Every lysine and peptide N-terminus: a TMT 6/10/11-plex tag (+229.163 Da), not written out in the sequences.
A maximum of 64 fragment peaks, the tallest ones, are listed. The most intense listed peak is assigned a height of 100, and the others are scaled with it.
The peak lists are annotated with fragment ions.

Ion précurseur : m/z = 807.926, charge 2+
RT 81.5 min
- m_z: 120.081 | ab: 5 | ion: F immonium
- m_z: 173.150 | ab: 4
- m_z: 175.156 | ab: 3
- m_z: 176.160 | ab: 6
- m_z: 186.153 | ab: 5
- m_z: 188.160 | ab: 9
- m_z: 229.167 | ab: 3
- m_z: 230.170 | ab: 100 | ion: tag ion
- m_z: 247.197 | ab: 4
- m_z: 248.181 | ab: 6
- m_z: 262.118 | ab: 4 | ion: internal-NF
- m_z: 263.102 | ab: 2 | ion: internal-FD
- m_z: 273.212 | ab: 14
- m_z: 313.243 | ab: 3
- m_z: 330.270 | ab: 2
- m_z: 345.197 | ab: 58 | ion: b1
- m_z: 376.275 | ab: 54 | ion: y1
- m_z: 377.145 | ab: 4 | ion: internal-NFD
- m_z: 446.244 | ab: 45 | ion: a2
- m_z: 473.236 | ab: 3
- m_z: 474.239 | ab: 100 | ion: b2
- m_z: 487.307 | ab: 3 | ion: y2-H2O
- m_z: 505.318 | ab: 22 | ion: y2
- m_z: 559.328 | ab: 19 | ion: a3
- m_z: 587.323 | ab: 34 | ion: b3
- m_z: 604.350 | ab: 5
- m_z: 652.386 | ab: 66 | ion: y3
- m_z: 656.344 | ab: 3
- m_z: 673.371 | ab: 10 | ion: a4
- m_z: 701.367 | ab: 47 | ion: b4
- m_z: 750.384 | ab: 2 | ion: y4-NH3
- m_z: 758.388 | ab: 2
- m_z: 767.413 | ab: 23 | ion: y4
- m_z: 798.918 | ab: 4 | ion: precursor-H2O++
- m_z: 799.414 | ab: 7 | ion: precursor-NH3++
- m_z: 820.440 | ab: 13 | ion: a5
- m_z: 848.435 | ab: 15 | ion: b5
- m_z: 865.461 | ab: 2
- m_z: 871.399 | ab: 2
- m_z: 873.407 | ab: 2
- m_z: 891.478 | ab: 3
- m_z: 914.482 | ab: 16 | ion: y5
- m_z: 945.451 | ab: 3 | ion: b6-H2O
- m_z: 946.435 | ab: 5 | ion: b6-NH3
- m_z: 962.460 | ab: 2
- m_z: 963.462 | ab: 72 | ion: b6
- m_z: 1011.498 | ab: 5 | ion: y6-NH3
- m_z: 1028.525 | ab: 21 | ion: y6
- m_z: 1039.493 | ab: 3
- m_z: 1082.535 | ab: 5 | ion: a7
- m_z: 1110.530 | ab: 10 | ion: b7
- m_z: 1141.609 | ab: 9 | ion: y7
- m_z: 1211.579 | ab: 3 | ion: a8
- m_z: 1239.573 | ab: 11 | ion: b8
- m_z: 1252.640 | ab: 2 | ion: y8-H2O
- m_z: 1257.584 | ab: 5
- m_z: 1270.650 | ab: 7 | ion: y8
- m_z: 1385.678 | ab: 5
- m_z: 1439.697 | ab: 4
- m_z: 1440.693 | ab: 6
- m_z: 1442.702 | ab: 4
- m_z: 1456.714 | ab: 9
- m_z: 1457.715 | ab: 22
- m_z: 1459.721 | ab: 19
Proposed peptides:
- DEINFDFEK, probability 99%
Elemental formula: C68[13C]8H113N13[15N]2O23 | Monoisotopic mass: 1613.8343 Da | Backbone bonds with an ion: 8 of 8 | Organism: Drosophila melanogaster | Observed mass: 1613.837 Da | Residues the ladder does not order: none

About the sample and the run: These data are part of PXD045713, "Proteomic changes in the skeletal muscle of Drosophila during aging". The sample was taken from Drosophila melanogaster. Recorded for this sample: run type: fraction series; strain: w1118; material: thorax (skeletal muscle), male; mixed conditions: age 1 week and 8 weeks; fraction: 8. The peptides come from proteins digested with trypsin. The instrument was Orbitrap Fusion, and the fragmentation method was HCD.